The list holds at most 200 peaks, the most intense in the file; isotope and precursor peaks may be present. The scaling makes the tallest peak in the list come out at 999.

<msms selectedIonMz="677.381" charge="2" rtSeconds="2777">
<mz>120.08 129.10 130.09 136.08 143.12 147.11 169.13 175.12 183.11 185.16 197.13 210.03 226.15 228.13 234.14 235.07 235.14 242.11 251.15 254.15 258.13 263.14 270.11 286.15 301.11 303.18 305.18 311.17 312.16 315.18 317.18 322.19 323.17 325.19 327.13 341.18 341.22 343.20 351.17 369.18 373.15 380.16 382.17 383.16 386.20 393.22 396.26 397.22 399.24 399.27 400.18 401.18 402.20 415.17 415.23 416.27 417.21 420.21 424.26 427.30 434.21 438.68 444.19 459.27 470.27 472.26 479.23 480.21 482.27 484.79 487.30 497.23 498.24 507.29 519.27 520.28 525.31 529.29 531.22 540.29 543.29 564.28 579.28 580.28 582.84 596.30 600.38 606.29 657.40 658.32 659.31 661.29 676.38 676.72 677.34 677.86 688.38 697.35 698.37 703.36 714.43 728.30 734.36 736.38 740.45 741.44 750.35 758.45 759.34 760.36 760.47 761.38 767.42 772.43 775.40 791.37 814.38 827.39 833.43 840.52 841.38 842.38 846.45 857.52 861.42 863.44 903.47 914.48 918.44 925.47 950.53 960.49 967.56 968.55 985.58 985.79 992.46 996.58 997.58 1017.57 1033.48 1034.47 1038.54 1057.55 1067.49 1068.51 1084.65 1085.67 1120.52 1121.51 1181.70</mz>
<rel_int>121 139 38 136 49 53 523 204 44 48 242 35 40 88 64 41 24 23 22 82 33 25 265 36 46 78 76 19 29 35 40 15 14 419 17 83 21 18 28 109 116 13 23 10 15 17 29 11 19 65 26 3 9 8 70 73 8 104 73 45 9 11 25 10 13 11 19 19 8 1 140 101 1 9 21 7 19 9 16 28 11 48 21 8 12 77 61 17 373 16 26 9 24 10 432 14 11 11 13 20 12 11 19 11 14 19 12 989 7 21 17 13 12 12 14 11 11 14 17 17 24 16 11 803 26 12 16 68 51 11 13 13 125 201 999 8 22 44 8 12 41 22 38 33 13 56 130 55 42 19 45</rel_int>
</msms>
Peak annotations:
* 169.13 = int PV-CO
* 175.12 = y1
* 197.13 = int PV
* 228.13 = int VQ
* 242.11 = a3
* 270.11 = b3
* 286.15 = y3-NH3
* 303.18 = y3
* 312.16 = int DPV
* 325.19 = int PVQ
* 341.18 = a4
* 343.20 = int TGLA
* 351.17 = b4-H2O
* 369.18 = b4
* 386.20 = int QVTG
* 399.24 = y4-NH3
* 424.26 = int PVQV
* 470.27 = y5-NH3
* 479.23 = b5-H2O
* 480.21 = b5-NH3
* 487.30 = y5
* 497.23 = b5
* 498.24 = b5 isotope
* 525.31 = int PVQVT
* 579.28 = b6-NH3
* 580.28 = b6-NH3 isotope
* 582.84 = y12-NH3(2+)
* 596.30 = b6
* 600.38 = y6
* 657.40 = y7
* 697.35 = b7
* 740.45 = y8-H2O
* 758.45 = y8
* 857.52 = y9
* 967.56 = y10-H2O
* 968.55 = y10-NH3
* 985.58 = y10
* 1084.65 = y11
* 1181.70 = y12
Top hit: GDPVQVTGLALGAR
Match confidence: firm, 99%
Molecular formula: C58H100N18O19; Calculated mass: 1352.7412 Da; Intensity explained: 64%; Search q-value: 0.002; Protein match: IPTL-CTERM protein sorting domain-containing protein (MELA_00855, A0A564ZIL9); Organism: Candidatus Methylomirabilis; Termini: one end was not made by the enzyme

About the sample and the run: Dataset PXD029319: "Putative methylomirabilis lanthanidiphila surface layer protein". Derived from Candidatus Methylomirabilis lanthanidiphila. Recorded for this sample: material: enriched S-layer patches from bioreactor enrichment culture; medium: nitrite mineral medium with methane; extract: S-layer enrichment (SDS boiling, ultracentrifugation). Proteins were digested with trypsin. Recorded on Q Exactive.